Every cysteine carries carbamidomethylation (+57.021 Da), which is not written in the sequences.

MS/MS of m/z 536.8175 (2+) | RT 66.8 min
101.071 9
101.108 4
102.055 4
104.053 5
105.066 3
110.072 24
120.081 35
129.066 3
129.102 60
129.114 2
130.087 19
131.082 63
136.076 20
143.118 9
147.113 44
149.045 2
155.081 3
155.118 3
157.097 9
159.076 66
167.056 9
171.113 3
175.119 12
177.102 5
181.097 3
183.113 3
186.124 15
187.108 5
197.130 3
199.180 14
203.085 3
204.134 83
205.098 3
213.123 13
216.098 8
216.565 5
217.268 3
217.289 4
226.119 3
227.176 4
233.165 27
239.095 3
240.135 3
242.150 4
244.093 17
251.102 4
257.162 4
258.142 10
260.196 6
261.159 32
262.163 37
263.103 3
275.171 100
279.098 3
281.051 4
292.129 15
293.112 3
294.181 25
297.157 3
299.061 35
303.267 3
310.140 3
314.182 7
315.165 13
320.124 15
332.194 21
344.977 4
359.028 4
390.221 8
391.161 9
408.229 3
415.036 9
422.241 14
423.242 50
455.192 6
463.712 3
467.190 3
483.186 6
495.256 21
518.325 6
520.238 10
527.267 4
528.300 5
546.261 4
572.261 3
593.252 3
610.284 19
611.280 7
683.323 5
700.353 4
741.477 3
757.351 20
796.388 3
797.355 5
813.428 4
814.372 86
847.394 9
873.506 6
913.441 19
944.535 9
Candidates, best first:
- KAEEELLLK 90%
Modified residues: none; Elemental formula: C48H85N11O16; Error: +2.7 ppm; Explained intensity: 13%; Cleavages seen: 5 of 8; Precursor neutral mass: 1071.620 Da; Order not fixed by the main ion series: E3-L6
Ions assigned: 129.102: y_1-H2O, 147.113: y_1, 130.087: y_1-NH3, 944.535: y_8, 260.196: y_2, 873.506: y_7, 528.300: parent-NH3(2+), 683.323: b_6-NH3, 102.055: imm(E), 813.428: b_7, 700.353: b_6, 101.108: a_1, 183.113: b_2-NH3
Likely co-fragmented peptide: SAVGFDYQGK [z=2] - 159.076: b_2, 204.134: y_2, 315.165: b_4, 332.194: y_3, 495.256: y_4, 610.284: y_5, 757.351: y_6, 814.372: y_7, 913.441: y_8

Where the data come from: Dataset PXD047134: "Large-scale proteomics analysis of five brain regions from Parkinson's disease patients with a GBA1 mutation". Species of origin: Homo sapiens. Conditions of this sample: material: brain tissue; clinical group: idiopathic Parkinson's disease. The digestion used trypsin. Mass spectrometer: Q Exactive HF. Fragmentation method: HCD.